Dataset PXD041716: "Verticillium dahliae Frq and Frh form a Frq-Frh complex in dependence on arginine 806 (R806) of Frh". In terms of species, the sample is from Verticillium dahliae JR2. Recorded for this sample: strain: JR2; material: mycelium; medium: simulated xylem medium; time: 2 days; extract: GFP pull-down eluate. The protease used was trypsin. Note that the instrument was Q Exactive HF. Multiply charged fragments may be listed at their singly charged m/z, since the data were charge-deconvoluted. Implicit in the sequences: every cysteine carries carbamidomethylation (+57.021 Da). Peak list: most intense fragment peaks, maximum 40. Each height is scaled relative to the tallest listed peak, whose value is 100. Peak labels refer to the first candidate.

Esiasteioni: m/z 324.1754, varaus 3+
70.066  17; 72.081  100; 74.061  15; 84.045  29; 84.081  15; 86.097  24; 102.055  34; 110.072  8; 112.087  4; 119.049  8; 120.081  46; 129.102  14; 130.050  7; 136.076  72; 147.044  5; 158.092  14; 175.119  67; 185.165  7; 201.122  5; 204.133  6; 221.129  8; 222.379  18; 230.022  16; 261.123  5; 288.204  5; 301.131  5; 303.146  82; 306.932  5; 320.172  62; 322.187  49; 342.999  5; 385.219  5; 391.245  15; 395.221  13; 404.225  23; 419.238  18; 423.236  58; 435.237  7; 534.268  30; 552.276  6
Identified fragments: Imm-V (72.081) | Imm-T (74.061) | Imm-E-H2O (84.045) | Imm-E (102.055) | Imm-R-NH3 (112.087) | Imm-F (120.081) | Imm-Y (136.076) | y1-NH3 (158.092) | y1 (175.119) | b3-H2O²⁺ (201.122) | b2-NH3 (303.146) | b2 (320.172) | y2 (322.187) | int(RVE) (385.219) | a3 (391.245) | y6-H2O²⁺ (395.221) | y6²⁺ (404.225) | b3 (419.238) | y3 (423.236) | y4-H2O (534.268) | y4 (552.276)
Rank 1: YRVETFR
Reliability: high, 99%
Molecular formula: C44H67N13O12; Calculated monoisotopic mass: 969.5032 Da; Matched intensity: 80%; Observed mass: 969.504 Da